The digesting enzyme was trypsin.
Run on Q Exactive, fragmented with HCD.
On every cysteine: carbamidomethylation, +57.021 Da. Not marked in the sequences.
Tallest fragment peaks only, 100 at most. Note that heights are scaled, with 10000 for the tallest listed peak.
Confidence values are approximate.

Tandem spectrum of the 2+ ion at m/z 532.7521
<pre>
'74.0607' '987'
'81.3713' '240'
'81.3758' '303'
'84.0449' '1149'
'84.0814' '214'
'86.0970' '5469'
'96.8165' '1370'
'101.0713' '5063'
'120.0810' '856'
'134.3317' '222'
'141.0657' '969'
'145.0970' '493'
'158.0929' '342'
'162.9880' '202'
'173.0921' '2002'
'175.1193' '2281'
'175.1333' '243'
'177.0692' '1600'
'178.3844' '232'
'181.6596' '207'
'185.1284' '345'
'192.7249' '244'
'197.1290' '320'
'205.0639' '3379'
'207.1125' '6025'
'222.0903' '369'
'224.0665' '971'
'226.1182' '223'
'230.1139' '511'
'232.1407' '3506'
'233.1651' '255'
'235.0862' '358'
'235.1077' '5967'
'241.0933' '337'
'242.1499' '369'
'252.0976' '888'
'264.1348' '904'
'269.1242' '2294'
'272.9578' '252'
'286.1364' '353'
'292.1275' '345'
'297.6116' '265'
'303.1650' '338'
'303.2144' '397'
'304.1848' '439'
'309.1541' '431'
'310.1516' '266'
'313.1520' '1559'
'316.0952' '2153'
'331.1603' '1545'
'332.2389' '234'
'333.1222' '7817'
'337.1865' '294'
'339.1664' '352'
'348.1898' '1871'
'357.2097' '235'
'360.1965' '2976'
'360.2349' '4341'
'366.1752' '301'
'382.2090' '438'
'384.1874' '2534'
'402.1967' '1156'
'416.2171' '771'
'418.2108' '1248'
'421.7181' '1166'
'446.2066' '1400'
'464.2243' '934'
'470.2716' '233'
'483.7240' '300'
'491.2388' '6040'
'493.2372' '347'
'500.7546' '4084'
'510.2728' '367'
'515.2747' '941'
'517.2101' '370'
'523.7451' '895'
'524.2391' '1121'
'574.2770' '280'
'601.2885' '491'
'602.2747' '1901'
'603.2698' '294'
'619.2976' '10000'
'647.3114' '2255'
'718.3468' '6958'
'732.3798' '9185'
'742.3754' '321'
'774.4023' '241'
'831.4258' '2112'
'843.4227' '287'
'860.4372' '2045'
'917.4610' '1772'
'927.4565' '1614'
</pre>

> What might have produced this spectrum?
{"M[Oxidation]GQIQMQGR": "99%"}

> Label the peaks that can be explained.
84.0449 is imm Q-NH3 | 86.0970 is imm L/I | 101.0713 is imm Q | 141.0657 is b2-CH4SO | 158.0929 is y1-NH3 | 175.1193 is y1 | 177.0692 is a2 | 205.0639 is b2 | 232.1407 is y2 | 242.1499 is int(QI) | 269.1242 is b3-CH4SO | 310.1516 is y5^2 | 316.0952 is b3-NH3 | 333.1222 is b3 | 360.1965 is y3 | 382.2090 is b4-CH4SO | 418.2108 is a4 | 446.2066 is b4 | 491.2388 is y4 | 500.7546 is parent-CH4SO^2 | 523.7451 is parent-H2O^2 | 524.2391 is parent-NH3^2 | 602.2747 is y5-NH3 | 619.2976 is y5 | 732.3798 is y6 | 860.4372 is y7 | 917.4610 is y8

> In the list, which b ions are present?
b2, b3 and b4.

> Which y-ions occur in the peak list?
y1, y2, y3, y4, y5, y6, y7 and y8.